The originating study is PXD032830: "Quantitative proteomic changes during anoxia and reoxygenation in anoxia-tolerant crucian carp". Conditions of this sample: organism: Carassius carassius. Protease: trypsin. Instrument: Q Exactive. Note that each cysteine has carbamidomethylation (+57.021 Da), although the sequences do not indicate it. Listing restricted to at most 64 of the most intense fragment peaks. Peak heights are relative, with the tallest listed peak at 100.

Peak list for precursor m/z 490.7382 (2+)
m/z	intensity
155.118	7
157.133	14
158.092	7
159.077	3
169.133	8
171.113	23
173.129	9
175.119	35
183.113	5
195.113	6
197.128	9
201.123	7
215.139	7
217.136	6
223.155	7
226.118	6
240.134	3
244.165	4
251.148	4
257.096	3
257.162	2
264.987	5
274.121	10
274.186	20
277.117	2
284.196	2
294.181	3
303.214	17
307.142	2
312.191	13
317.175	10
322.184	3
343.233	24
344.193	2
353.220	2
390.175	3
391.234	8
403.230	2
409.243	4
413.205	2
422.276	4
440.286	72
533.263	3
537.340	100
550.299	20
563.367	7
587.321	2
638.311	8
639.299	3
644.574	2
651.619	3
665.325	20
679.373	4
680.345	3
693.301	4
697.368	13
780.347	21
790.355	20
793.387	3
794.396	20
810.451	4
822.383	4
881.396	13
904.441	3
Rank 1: VTDDFEVR, probability 0.99
Modified residues: none
Molecular formula: C42H65N11O16
Mass error: +0.8 ppm
Backbone bonds with an ion: 7 of 7
Measured neutral mass: 979.462 Da
Order taken from the database: none
Annotated peaks:
158.092 y1-17
173.129 a2
175.119 y1
183.113 b2-18
201.123 b2
257.162 y2-17
274.186 y2
403.230 y3
550.299 y4
665.325 y5
780.347 y6
881.396 y7
Looks chimeric with: AVLCPPPVK (2+, m/z 490.78): b2 171.113, b3 284.196, y3 343.233, y4 440.286, y5 537.340, y6 697.368, y7 810.451